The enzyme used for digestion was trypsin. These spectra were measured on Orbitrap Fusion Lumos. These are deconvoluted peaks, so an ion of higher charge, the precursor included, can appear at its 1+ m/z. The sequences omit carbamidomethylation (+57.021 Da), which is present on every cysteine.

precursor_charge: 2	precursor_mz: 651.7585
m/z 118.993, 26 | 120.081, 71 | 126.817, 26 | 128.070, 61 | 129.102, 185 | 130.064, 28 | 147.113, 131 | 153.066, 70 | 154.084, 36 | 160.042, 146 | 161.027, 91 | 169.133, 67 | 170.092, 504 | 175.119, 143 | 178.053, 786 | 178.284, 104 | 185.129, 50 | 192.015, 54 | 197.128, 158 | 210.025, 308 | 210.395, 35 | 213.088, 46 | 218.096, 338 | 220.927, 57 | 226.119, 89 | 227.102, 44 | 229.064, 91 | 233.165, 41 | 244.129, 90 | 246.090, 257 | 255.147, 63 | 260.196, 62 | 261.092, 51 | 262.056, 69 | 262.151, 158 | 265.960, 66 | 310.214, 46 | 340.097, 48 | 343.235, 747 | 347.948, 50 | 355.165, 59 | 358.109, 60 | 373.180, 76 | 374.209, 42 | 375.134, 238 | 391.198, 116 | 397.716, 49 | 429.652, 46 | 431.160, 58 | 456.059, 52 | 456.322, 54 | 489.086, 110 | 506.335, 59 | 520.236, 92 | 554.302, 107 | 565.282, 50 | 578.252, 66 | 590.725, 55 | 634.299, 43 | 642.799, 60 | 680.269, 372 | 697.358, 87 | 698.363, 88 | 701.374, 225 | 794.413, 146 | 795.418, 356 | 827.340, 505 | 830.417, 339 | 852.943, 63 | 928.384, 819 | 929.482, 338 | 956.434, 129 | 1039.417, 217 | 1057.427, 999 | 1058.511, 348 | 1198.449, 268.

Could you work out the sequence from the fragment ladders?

The precursor appears at m/z 651.7585 with charge 2+; its neutral mass is 1301.502 Da.

Beginning at water plus a proton (19.018), read the y ions from the C-terminus:
y1 175.119: +156.101 = R
y2 262.151: +87.032 = S
y3 391.198: +129.047 = E
y4 520.236: +129.038 = E
y5 680.269: +160.033 = C(+57.02)
y6 827.340: +147.071 = F
y7 928.384: +101.044 = T
y8 1057.427: +129.043 = E
How far from the last y ion to MH+? 245.08 = a gap that fits M + N (order open)

b ions, from the N-terminus, starting at a proton (1.007):
b2 246.090: +245.083 = a gap that fits M + N (order open)
b3 375.134: +129.044 = E

Putting the steps together: {245.083}ETFCEESR. This is not a full sequence.

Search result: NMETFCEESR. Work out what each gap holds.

245.083 = NM (calculated 245.083)
Its calculated mass is 1301.502 Da, and the precursor gives 1301.502.

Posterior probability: 0.99
Labelled peaks: y1+ (175.119) | y2+ (262.151) | y3+ (391.198) | y4+ (520.236) | y5+ (680.269) | y6+ (827.340) | y7+ (928.384) | y8+ (1057.427) | b2+ (246.090) | b3+ (375.134) | y3-H2O+ (373.180) | y8-H2O+ (1039.417) | b2-NH3+ (229.064) | b3-NH3+ (358.109) | a2+ (218.096) | Imm-F (120.081)